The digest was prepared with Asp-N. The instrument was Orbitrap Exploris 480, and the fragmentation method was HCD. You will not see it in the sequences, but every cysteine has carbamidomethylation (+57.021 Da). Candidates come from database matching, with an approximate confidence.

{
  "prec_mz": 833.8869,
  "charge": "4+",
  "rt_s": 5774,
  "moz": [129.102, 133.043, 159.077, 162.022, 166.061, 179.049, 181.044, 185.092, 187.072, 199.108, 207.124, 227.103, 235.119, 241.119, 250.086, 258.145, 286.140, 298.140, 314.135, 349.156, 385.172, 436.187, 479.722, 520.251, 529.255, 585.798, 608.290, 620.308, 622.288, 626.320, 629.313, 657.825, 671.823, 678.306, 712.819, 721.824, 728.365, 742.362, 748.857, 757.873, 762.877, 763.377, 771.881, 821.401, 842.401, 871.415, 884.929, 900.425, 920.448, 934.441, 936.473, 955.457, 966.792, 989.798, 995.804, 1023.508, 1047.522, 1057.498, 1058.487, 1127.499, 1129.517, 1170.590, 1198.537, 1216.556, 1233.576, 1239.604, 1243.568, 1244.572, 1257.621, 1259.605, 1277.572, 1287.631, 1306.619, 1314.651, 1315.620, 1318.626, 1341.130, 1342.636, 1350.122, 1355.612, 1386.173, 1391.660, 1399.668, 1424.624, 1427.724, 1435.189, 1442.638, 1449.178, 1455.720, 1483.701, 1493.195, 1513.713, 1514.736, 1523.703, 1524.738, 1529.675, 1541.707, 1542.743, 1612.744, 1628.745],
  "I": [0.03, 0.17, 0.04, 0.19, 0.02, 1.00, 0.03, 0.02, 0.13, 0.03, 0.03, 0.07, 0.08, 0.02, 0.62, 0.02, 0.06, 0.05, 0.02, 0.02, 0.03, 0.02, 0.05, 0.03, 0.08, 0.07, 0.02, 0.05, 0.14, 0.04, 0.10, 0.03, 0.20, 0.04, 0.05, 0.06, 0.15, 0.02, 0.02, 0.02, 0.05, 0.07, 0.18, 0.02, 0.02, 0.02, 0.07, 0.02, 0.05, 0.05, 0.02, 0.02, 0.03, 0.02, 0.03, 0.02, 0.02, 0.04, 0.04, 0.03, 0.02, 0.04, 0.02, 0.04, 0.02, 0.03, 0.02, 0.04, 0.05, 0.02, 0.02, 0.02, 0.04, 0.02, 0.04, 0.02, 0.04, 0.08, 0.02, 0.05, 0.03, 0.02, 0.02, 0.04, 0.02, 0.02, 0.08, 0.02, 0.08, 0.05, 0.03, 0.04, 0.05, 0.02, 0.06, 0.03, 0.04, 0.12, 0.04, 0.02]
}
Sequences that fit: {"DAVPHPRFYCVLSPEASEDDLNRLDSVAC": "99%"}
Mods: only the fixed ones | Monoisotopic mass: 3331.5238 Da | Precursor mass error: -1.6 ppm | Cleavages seen: 17 of 28 | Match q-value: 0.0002 | Neutral mass: 3331.518 Da | Stretches of unproven order: D1-A2, P4-H5, P6-C10, P14-E15, S17-E18, N22-L24
Matched peaks: 179.049 -> y1 | 250.086 -> y2 | 671.823 -> b11^2 | 771.881 -> b13^2 | 133.043 -> immonium C(cam) | 728.365 -> b12^2 | 622.288 -> b10^2 | 187.072 -> b2 | 1542.743 -> b13 | 235.119 -> internal PH | 1455.720 -> b12 | 1342.636 -> b11 | 227.103 -> internal PE | 884.929 -> b15^2 | 763.377 -> b13-H2O^2 iso1 | 1524.738 -> b13-H2O | 286.140 -> b3 | 762.877 -> b13-H2O^2 | 920.448 -> b16^2 | 1483.701 -> b26-H2O^2 | 298.140 -> internal PEA | 934.441 -> y8 | 159.077 -> a2 | 520.251 -> b5 | 207.124 -> internal PH-CO | 385.172 -> internal SPEA | 199.108 -> internal PE-CO | 1427.724 -> a12 | 1243.568 -> b10 | 1277.572 -> y11 | 1449.178 -> b25^2 | 314.135 -> internal SPE | 349.156 -> y3 | 258.145 -> a3 | 955.457 -> b17-NH3^2 | 185.092 -> internal SP | 436.187 -> y4 | 1391.660 -> b24^2 | 1047.522 -> y9